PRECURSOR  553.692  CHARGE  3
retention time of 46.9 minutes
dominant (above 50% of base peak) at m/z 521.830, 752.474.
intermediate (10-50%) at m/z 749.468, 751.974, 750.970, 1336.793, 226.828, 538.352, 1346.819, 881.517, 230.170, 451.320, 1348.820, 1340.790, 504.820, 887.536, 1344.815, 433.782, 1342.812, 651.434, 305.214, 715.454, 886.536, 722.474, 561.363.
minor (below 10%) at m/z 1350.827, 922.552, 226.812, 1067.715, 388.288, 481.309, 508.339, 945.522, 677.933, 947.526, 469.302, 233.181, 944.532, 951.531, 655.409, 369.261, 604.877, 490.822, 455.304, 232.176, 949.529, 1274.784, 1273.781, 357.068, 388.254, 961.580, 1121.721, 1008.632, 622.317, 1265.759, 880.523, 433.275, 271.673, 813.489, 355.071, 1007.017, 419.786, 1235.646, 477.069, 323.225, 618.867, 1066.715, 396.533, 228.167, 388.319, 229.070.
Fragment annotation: 305.214 intact tag; 369.261 b1++; 388.254 y5-H2O++; 433.782 b2++; 451.320 y1; 469.302 b3++; 504.820 b4++; 538.352 y2; 561.363 b5++; 604.877 b6++; 651.434 y3; 722.474 y4; 922.552 y6; 1008.632 b4; 1121.721 b5
Rank 1: [+304.2071]-K[+304.2071]EAALSK[+304.2071] - 99%
PTMs: a TMTpro tag on the N-terminus, a TMTpro tag on K1 and a TMTpro tag on K7
Matched intensity: 18%
Species: Bdellovibrio bacteriovorus
Order taken from the database: none

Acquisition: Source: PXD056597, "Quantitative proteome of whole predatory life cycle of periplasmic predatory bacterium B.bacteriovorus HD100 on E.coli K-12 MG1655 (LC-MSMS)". Derived from Bdellovibrio bacteriovorus HD100. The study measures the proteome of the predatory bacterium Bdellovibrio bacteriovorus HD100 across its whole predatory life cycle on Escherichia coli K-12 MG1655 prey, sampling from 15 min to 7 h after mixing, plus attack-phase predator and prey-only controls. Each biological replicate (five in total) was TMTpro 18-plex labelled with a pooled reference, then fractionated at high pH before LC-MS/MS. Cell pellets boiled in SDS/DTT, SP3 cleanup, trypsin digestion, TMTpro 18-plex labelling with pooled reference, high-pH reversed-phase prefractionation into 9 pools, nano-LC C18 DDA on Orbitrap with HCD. Recorded for this sample: strain: HD100 and K-12 MG1655; material: cell pellet; genotype: wild type; medium: Ca/HEPES buffer. The sample was digested using trypsin. Run on Orbitrap Fusion Lumos.